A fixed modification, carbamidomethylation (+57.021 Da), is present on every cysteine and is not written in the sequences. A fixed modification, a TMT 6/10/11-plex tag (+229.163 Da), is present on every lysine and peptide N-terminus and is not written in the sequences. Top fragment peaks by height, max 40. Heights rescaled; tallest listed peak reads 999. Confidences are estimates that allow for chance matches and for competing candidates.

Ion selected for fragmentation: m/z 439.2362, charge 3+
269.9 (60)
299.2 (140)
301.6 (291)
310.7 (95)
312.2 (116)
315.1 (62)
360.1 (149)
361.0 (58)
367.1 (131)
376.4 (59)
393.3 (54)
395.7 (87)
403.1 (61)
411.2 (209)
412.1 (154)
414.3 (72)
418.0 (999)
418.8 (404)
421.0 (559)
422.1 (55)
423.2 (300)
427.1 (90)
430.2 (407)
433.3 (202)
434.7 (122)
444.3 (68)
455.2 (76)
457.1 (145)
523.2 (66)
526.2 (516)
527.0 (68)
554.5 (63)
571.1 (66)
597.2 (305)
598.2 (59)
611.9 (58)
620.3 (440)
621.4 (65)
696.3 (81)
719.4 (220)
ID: VGSM(+15.99)VADVHR (near certain, 99%)
Modifications: oxidation on M4
Elemental formula: C52[13C]4H95N16[15N]O17S
Calculated mass: 1314.6917 Da
Share of listed intensity explained: 39%
Bond coverage: 5 of 9
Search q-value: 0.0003
Neutral mass: 1314.687 Da
Peak annotations:
269.9 (60) (unassigned)
299.2 (140) (y5^2+)
301.6 (291) (unassigned)
310.7 (95) (unassigned)
312.2 (116) (y2)
315.1 (62) (unassigned)
360.1 (149) (b5^2+)
361.0 (58) (unassigned)
367.1 (131) (unassigned)
376.4 (59) (unassigned)
393.3 (54) (y3-H2O)
395.7 (87) (b6^2+)
403.1 (61) (unassigned)
411.2 (209) (y3)
412.1 (154) (unassigned)
414.3 (72) (unassigned)
418.0 (999) (unassigned)
418.8 (404) (unassigned)
421.0 (559) (unassigned)
422.1 (55) (unassigned)
423.2 (300) (unassigned)
427.1 (90) (unassigned)
430.2 (407) (unassigned)
433.3 (202) (p-H2O^3+)
434.7 (122) (unassigned)
444.3 (68) (b7-H2O^2+)
455.2 (76) (b3-H2O)
457.1 (145) (unassigned)
523.2 (66) (unassigned)
526.2 (516) (y4)
527.0 (68) (y4 isotope)
554.5 (63) (unassigned)
571.1 (66) (unassigned)
597.2 (305) (y5)
598.2 (59) (y5 isotope)
611.9 (58) (unassigned)
620.3 (440) (b4)
621.4 (65) (b4 isotope)
696.3 (81) (y6)
719.4 (220) (b5)

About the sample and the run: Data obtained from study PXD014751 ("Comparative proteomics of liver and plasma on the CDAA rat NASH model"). Species of origin: Rattus norvegicus. Experimental condition: strain: Han Wistar (RjHan:WI); time: 12 weeks on diet; diet: CDAA and CSAA animals mixed in one TMT plex. For digestion, trypsin was used. Spectra were acquired by CID fragmentation; the instrument was Orbitrap Fusion Lumos. Fragment m/z values are accurate only to about 0.5.